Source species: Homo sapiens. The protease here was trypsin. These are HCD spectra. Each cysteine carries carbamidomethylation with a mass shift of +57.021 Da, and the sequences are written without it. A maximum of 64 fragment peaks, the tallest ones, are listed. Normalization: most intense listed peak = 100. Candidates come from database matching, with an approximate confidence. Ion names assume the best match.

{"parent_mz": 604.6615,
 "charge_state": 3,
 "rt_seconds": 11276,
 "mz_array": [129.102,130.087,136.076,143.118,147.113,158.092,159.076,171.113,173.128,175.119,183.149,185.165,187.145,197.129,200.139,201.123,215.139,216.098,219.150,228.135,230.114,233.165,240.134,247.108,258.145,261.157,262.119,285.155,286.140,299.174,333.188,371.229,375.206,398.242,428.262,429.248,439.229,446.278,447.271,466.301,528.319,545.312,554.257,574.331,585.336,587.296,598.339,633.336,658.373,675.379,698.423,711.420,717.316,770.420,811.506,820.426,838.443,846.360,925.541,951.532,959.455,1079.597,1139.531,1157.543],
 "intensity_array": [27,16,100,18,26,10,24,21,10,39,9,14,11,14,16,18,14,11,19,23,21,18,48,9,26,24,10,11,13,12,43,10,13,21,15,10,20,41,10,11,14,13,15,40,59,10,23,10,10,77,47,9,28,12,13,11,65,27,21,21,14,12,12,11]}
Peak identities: 175.119 (y1); 333.188 (y3); 446.278 (y4); 574.331 (y5); 675.379 (y6); 838.443 (y7); 951.532 (y8); 159.076 (b2); 258.145 (b3); 371.229 (b4); 158.092 (y1-NH3); 428.262 (y4-H2O); 429.248 (y4-NH3); 820.426 (y7-H2O); 240.134 (b3-H2O); 143.118 (int(IG-CO)); 171.113 (int(IG)); 216.098 (int(NT)); 230.114 (int(TQ)); 262.119 (int(FN)); 299.174 (int(QIG)); 375.206 (int(LFN)); 136.076 (imm. Y)
Match: ASVLFNTGALYTQIGTR [99%]
Modified residues: none
Calculated monoisotopic mass: 1810.9577 Da
Bond coverage: 10 of 16
From protein: Rhophilin-2 (RHPN2, Q8IUC4)
Location: 217-233
Species: Homo sapiens
Residues whose order the peaks leave open: A1-S2, F5-A9, G15-T16